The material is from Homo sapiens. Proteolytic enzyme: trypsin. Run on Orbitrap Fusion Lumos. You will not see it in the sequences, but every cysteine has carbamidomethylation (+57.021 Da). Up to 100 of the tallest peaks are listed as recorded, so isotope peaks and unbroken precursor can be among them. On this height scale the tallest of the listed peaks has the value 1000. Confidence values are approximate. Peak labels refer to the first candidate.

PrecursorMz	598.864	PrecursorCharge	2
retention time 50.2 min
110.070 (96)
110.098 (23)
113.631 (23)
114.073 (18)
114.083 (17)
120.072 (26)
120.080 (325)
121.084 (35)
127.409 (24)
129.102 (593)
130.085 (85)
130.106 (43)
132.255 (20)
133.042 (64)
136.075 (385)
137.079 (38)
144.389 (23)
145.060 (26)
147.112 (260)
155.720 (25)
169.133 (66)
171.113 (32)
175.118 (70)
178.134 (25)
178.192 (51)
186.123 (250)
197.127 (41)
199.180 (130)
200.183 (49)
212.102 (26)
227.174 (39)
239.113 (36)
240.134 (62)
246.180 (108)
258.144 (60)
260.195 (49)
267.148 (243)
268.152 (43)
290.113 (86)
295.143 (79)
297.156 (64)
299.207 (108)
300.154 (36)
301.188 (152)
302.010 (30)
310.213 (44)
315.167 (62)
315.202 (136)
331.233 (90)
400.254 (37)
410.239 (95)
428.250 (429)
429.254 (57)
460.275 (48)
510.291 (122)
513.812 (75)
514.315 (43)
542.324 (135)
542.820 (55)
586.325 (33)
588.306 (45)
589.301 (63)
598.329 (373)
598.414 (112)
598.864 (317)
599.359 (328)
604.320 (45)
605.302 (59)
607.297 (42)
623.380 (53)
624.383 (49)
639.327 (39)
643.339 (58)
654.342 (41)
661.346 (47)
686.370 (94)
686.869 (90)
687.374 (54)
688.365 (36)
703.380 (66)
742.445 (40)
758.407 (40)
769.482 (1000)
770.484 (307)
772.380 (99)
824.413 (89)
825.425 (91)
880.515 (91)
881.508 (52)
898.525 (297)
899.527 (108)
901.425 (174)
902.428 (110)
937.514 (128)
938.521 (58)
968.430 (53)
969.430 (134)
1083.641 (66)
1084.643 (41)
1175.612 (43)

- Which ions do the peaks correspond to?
  147.11,y_1 +K
260.20,y_2 +L
331.23,y_3 +A
460.28,y_4 +E
769.48,y_7 +PLV
898.53,y_8 +E
513.81,y_9^2 +K
1083.64,y_10 +G
542.32,y_10^2
171.11,b_2 +LG
299.21,b_3 +K
428.25,b_4 +E
129.10,y_1-18
130.09,y_1-17
880.52,y_8-18
410.24,b_4-18
400.25,a_4
598.86,precursor^2
297.16,internal GKE-18
300.15,internal VEA
310.21,internal PLV
315.17,internal GKE
510.29,internal PLVEA
623.38,internal PLVEAL
130.11,y_1-18 iso1
429.25,b_4 iso1
514.32,y_9^2 iso1
770.48,y_7 iso1
899.53,y_8 iso1
1084.64,y_10 iso1

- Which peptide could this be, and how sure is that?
  LGKEPLVEALK [99%]

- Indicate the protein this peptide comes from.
  Testis-expressed protein 2 (TEX2, Q8IWB9), residues 917 to 927.

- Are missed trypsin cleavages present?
  The peptide has 1, after K3.